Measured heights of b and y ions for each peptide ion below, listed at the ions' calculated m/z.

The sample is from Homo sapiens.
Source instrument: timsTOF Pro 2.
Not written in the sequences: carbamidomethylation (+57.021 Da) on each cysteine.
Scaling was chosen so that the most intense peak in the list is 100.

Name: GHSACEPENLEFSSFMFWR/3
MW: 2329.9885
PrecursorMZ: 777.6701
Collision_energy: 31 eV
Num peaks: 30
353.157 39 b4
361.198 42 y2
434.666 10 b8++
480.723 46 y7++
491.688 62 b9++
508.267 100 y3
548.230 97 b10++
554.258 24 y8++
612.751 55 b11++
618.779 50 y9++
639.307 55 y4
642.230 74 b6
675.321 51 y10++
686.285 78 b12++
729.801 45 b13++
732.342 54 y11++
773.317 42 b14++
786.376 31 y5
845.390 60 y13++
868.325 22 b8
873.408 34 y6
912.372 45 b16++
960.440 30 y7
982.368 41 b9
985.906 39 b17++
1095.452 10 b10
1107.508 80 y8
1224.495 24 b11
1236.551 35 y9
1371.563 9 b12

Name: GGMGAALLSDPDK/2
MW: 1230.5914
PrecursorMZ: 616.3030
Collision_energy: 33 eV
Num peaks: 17
246.091 19 b3
262.140 27 y2
303.112 9 b4
359.193 100 y3
374.149 39 b5
445.186 23 b6
474.219 18 y4
558.270 22 b7
561.251 62 y5
671.354 26 b8
674.336 63 y6
758.387 23 b9
787.420 58 y7
858.457 38 y8
929.494 40 y9
986.515 53 y10
1117.556 16 y11

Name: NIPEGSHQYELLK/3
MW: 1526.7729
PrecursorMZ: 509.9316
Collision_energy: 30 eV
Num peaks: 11
373.281 24 y3
465.756 39 y7++
502.324 43 y4
537.783 75 y9++
602.304 94 y10++
650.830 100 y11++
665.387 51 y5
793.445 41 y6
930.504 26 y7
1026.464 24 b9
1074.558 51 y9